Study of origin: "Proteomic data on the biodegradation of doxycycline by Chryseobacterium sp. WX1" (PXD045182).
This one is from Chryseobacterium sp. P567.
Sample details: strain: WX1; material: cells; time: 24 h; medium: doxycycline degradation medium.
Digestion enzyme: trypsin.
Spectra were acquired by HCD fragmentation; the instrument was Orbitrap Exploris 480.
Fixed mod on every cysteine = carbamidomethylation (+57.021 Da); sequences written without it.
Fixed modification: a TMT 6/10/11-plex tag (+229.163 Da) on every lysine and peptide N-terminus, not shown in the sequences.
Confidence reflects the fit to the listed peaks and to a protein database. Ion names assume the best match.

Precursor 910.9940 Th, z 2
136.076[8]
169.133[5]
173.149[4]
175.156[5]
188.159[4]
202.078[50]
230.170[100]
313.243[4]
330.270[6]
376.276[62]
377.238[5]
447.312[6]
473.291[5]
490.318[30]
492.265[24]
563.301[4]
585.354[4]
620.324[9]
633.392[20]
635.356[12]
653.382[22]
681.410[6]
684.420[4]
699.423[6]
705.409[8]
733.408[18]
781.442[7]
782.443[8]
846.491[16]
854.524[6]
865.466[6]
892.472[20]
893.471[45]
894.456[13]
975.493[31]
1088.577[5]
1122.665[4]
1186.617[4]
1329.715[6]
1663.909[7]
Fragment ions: y1 +K (376.276); y4 +GSD (635.356); y8 (975.493); y9 +I (1088.577); y12 +AGI (1329.715); b1 +F (377.238); b2 +N[+0.9840] (492.265); b3 +A (563.301); b4 +G (620.324); b5 +I (733.408); b6 +I (846.491); y2-H2O (473.291); a5 (705.409); whole tag (230.170)
Candidate peptides:
1. FN[+0.9840]AGIIPGADGSDK, near certain, 99%
Theoretical neutral mass: 1819.9722 Da
Error: +0.7 ppm
Matched intensity: 50%
Backbone bonds with an ion: 8 of 13
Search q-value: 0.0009
Measured neutral mass: 1819.973 Da